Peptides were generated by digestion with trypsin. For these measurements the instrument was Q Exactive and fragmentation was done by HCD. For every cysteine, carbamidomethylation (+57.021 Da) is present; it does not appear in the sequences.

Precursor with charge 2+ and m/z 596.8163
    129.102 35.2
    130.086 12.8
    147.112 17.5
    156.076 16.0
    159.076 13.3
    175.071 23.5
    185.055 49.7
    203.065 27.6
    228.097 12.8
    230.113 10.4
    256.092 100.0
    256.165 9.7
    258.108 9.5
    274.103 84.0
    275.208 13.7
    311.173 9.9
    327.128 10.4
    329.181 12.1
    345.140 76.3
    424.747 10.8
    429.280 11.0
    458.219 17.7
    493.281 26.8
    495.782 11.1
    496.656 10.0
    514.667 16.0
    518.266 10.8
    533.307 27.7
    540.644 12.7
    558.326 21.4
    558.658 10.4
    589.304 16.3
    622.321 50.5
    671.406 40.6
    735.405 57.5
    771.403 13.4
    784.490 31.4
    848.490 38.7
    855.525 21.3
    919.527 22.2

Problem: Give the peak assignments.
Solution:
m/z 147.112: y1
m/z 275.208: y2
m/z 493.281: y4
m/z 622.321: y5
m/z 735.405: y6
m/z 848.490: y7
m/z 424.747: y7 2+
m/z 919.527: y8
m/z 495.782: y9 2+
m/z 203.065: b2
m/z 274.103: b3
m/z 345.140: b4
m/z 458.219: b5
m/z 129.102: y1-H2O
m/z 130.086: y1-NH3
m/z 429.280: y4-CH4SO
m/z 558.326: y5-CH4SO
m/z 671.406: y6-CH4SO
m/z 784.490: y7-CH4SO
m/z 855.525: y8-CH4SO
m/z 185.055: b2-H2O
m/z 256.092: b3-H2O
m/z 327.128: b4-H2O
m/z 175.071: a2
m/z 159.076: int. SA
m/z 230.113: int. SAA
m/z 256.165: int. AAL

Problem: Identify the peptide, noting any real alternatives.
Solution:
- DSAALIEAM(+15.99)KK - very high

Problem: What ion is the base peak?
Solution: m/z: 256.092 | Ion: b3-H2O | Description: the first 3 residues (DSA), charge 1+ after loss of water

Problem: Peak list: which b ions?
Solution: b2, b3, b4 and b5.

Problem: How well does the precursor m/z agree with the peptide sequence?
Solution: Since the calculated m/z is 596.8157, the error works out to +0.9 ppm.

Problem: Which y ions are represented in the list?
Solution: y1, y2, y4, y5, y6, y7, y8 and y9.